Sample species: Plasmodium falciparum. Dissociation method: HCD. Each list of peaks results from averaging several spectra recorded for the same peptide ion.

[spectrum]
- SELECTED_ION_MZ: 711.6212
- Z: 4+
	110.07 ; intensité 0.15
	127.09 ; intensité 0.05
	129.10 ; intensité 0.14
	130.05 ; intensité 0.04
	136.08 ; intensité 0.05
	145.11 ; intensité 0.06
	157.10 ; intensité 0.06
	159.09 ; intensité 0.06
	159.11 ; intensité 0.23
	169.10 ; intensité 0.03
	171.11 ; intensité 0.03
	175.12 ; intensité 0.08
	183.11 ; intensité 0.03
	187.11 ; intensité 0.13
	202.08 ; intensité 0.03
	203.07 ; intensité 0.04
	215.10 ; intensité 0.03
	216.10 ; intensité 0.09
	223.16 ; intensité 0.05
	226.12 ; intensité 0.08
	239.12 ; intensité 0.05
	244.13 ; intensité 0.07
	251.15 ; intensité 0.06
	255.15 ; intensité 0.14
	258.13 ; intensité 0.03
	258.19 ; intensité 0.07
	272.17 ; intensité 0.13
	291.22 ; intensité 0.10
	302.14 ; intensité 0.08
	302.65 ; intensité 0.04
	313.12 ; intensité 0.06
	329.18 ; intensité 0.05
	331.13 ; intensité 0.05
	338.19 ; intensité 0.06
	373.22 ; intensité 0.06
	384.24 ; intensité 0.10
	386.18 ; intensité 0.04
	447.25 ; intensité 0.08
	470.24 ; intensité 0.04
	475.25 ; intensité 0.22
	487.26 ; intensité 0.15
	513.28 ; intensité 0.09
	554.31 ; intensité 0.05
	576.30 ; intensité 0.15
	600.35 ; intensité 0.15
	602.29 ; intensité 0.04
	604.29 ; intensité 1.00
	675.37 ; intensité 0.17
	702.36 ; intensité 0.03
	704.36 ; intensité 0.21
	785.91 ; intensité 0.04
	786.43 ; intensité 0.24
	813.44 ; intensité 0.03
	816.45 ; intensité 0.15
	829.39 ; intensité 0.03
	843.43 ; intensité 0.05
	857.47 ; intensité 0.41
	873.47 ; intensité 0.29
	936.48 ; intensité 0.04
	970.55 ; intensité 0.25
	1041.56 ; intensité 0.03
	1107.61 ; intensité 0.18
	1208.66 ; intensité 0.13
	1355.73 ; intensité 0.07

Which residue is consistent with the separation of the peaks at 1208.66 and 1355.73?
The gap is 147.07, which matches phenylalanine (F), residue mass 147.07.

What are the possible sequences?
{"(+144.10)-LGC(+57.02)EVLGVSVDSQFTHLAWINTPR": "99%"}

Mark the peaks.
110.07 (imm H); 129.10 (int(GV-CO)); 145.11 (intact tag); 157.10 (int(GV)); 159.09 (imm W); 159.11 (int(VS-CO)); 169.10 (int(VS-H2O)); 171.11 (int(LG)); 175.12 (y1); 187.11 (int(VS)); 203.07 (int(DS)); 215.10 (int(VD)); 216.10 (int(SQ)); 223.16 (int(HL-CO)); 226.12 (int(GVS-H2O)); 239.12 (int(TH)); 244.13 (int(GVS)); 251.15 (int(HL)); 255.15 (y2-NH3); 258.13 (int(AW)); 258.19 (b1); 272.17 (y2); 302.14 (int(SVD)); 313.12 (int(DSQ-H2O)); 329.18 (int(INT)); 331.13 (int(DSQ)); 373.22 (y3); 386.18 (int(FTH)); 447.25 (a3); 470.24 (y4-NH3); 475.25 (b3); 487.26 (y4); 554.31 (y9^2); 576.30 (a4); 600.35 (y5); 604.29 (b4); 785.91 (y13^2); 786.43 (y6); 816.45 (b6); 843.43 (y14^2); 857.47 (y7); 873.47 (b7); 936.48 (y16^2); 970.55 (y8); 1041.56 (b9-H2O); 1107.61 (y9); 1208.66 (y10); 1355.73 (y11)

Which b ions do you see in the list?
b1, b3, b4, b6 and b7.

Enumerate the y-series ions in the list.
y1, y2, y3, y4, y5, y6, y7, y8, y9, y10, y11, y13, y14 and y16.

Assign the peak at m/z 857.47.
The peak at m/z 857.47 is y7: the last 7 residues (AWINTPR), charge 1+.